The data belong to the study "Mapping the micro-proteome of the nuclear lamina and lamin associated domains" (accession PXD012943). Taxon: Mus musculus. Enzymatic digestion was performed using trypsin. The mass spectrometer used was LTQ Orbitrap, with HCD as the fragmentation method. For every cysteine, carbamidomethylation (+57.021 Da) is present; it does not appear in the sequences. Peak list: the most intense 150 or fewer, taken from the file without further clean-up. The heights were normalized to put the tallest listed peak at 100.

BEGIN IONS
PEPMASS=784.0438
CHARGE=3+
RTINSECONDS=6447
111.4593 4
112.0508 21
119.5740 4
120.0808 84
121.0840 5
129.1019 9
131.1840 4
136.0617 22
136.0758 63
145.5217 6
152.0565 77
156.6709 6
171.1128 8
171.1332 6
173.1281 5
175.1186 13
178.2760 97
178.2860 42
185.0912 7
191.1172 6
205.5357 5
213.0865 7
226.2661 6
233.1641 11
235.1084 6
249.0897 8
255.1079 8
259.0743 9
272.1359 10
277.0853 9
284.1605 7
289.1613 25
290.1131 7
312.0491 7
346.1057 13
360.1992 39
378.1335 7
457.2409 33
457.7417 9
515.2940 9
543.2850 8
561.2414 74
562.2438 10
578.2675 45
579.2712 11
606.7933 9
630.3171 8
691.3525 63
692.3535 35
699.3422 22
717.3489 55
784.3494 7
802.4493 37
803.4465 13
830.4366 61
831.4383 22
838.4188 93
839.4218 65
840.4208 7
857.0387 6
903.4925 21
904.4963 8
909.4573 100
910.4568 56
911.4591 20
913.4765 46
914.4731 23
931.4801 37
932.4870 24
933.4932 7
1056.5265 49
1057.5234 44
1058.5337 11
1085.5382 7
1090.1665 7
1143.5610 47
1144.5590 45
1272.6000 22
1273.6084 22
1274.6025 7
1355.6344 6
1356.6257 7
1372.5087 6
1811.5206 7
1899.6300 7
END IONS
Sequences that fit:
1. DRLSASSLTM(ox)ESFAFLW(diox)AGGR (confidence 90%)
Mods: oxidation on M10 and dioxidation on W17
Formula: C102H156N28O34S
Error: +1.5 ppm
Intensity explained: 72%
Organism: Mus musculus
Peak assignments:
120.08,immonium F
121.08,immonium F isotope
175.12,y1
235.11,internal-SF
249.09,internal-TM(ox)
255.11,b2-NH3
259.07,internal-M(ox)E-H2O
272.14,b2
277.09,internal-M(ox)E
289.16,y3
290.11,internal-W(diox)A
360.20,y4
378.13,internal-TM(ox)E
457.24,b9-H2O 2+
457.74,b9-H2O 2+ isotope
515.29,a5
543.29,b5
561.24,y5-NH3
562.24,y5-NH3 isotope
578.27,y5
579.27,y5 isotope
630.32,b6
691.35,y6
692.35,y6 isotope
699.34,b7-H2O
717.35,b7
830.44,b8
831.44,b8 isotope
838.42,y7
839.42,y7 isotope
840.42,y7 2nd isotope
903.49,a9
904.50,a9 isotope
909.46,y8
910.46,y8 isotope
911.46,y8 2nd isotope
913.48,b9-H2O
914.47,b9-H2O isotope
931.48,b9
932.49,b9 isotope
933.49,b9 2nd isotope
1056.53,y9
1057.52,y9 isotope
1058.53,y9 2nd isotope
1143.56,y10
1144.56,y10 isotope
1272.60,y11
1273.61,y11 isotope
1274.60,y11 2nd isotope
1355.63,y12-CH4SO